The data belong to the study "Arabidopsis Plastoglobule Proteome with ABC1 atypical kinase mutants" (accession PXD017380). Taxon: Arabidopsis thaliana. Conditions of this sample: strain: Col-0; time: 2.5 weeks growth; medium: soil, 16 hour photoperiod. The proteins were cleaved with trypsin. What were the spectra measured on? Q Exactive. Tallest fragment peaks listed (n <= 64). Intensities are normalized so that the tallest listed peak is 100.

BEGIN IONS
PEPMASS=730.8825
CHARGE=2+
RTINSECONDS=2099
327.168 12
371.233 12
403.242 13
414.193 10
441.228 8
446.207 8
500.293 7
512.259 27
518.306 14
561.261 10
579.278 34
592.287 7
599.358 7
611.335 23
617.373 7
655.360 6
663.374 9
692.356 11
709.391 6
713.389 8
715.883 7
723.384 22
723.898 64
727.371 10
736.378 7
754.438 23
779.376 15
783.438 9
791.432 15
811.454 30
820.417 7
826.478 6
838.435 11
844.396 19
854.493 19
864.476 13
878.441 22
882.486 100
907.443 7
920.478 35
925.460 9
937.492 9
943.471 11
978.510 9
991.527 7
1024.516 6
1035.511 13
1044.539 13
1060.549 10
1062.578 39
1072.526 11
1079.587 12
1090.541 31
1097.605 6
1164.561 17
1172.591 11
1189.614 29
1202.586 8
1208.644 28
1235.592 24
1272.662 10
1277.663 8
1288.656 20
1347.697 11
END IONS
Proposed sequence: GTIVFVHGAPTQSF (high, 99%)
Modifications: none
Chemical formula: C68H101N17O19
Calculated mass: 1459.7460 Da
Matched intensity: 49%
Precursor neutral mass: 1459.750 Da
Order taken from the database: G1-I3, P10-Q12, S13-F14
Annotation: y5 at 579.278 | y8 at 844.396 | y9 at 943.471 | y10 at 1090.541 | y11 at 1189.614 | b4 at 371.233 | b5 at 518.306 | b6 at 617.373 | b7 at 754.438 | b8 at 811.454 | b9 at 882.486 | b12 at 1208.644 | y5-H2O at 561.261 | y8-NH3²⁺ at 414.193 | y9-H2O at 925.460 | y10-H2O at 1072.526 | y11-NH3 at 1172.591 | b5-H2O at 500.293 | b6-H2O at 599.358 | b9-H2O at 864.476 | b11-H2O at 1062.578 | b13-H2O at 1277.663 | a9 at 854.493 | internal-PTQ at 327.168 | internal-FVHG at 441.228